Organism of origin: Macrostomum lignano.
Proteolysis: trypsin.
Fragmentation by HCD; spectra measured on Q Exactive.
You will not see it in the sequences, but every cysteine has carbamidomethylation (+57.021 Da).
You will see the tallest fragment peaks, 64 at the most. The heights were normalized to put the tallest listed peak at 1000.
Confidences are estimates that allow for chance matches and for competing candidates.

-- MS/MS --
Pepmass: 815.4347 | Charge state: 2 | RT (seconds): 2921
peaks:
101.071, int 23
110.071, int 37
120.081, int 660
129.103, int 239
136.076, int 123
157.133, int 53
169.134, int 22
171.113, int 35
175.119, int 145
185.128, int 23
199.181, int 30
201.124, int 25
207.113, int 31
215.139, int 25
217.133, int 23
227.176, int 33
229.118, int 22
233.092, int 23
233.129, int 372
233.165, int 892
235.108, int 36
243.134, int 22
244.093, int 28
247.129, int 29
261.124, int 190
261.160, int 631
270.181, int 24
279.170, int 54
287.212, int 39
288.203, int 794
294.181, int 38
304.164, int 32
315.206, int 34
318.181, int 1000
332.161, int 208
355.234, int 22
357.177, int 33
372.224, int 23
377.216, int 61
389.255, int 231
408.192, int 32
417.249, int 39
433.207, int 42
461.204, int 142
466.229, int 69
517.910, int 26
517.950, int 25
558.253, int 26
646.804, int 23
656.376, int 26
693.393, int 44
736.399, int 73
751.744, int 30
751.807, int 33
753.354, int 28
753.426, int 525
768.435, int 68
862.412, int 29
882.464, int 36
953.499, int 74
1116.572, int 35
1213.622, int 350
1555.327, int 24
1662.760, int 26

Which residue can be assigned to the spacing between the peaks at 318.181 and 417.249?
The residue matching the gap of 99.068 is valine (V), residue mass 99.068.

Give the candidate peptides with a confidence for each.
FLGVPYAEPPVGDLR - 0.99

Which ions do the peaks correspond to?
120.081 [Imm-F] | 136.076 [Imm-Y] | 171.113 [internal LG] | 175.119 [y(1)] | 201.124 [internal DL-CO] | 207.113 [internal YA-CO] | 229.118 [internal DL] | 233.129 [internal PY-CO] | 233.165 [a(2)] | 235.108 [internal YA] | 261.124 [internal PY] | 261.160 [b(2)] | 270.181 [internal LGV] | 288.203 [y(2)] | 294.181 [internal PPV] | 318.181 [b(3)] | 332.161 [internal PYA] | 377.216 [y(7) 2+] | 389.255 [a(4)] | 417.249 [b(4)] | 461.204 [internal PYAE] | 466.229 [internal PPVGD] | 558.253 [internal PYAEP] | 656.376 [y(6)] | 736.399 [y(7)-NH3] | 753.426 [y(7)] | 882.464 [y(8)] | 953.499 [y(9)] | 1116.572 [y(10)] | 1213.622 [y(11)]